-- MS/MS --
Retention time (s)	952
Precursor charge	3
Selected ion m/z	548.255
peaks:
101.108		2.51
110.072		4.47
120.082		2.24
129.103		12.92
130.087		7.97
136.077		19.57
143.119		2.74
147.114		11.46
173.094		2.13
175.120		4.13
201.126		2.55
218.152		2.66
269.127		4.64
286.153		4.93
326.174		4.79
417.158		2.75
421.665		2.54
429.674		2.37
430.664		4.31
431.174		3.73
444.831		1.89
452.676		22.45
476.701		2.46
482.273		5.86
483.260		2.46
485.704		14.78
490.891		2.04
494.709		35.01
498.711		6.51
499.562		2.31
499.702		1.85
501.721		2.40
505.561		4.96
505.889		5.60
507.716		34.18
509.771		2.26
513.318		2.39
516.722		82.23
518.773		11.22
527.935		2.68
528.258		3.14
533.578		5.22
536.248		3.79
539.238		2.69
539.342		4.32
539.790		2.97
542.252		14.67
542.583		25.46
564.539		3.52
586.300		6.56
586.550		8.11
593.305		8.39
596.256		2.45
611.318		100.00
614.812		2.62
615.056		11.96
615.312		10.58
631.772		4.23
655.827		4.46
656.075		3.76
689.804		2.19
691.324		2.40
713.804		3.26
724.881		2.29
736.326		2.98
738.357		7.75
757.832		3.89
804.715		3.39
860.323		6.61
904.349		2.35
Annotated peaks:
imm K: 101.108
y1-H2O: 129.103
y1-NH3: 130.087
imm Y: 136.077
y1: 147.114
y2-NH3: 201.126
y2: 218.152
b2-NH3: 269.127
b2: 286.153
int PLD: 326.174
y8-NH3^2+: 431.174
int RPLD: 482.273
y10-H2O^2+: 507.716
y10^2+: 516.722
p-H2O^3+: 542.252
p-NH3^3+: 542.583
b5-H2O: 593.305
b11^2+: 596.256
b5: 611.318
b12^2+: 631.772
Possible sequences:
1) ERPLDPGTSEAAYAK with a calcium ion in place of two protons (+37.947 Da); the site is not settled (0.40)
Measured neutral mass: 1641.743 Da

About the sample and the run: The sample: material: cells; genotype: wild type; treatment: electron donor: methanol; dose: 20 mM; medium: sulfate basal medium with cobalt and vitamin B12; time: mid-exponential phase. Proteins were digested with trypsin. Recorded with HCD fragmentation (instrument: Orbitrap Exploris 480).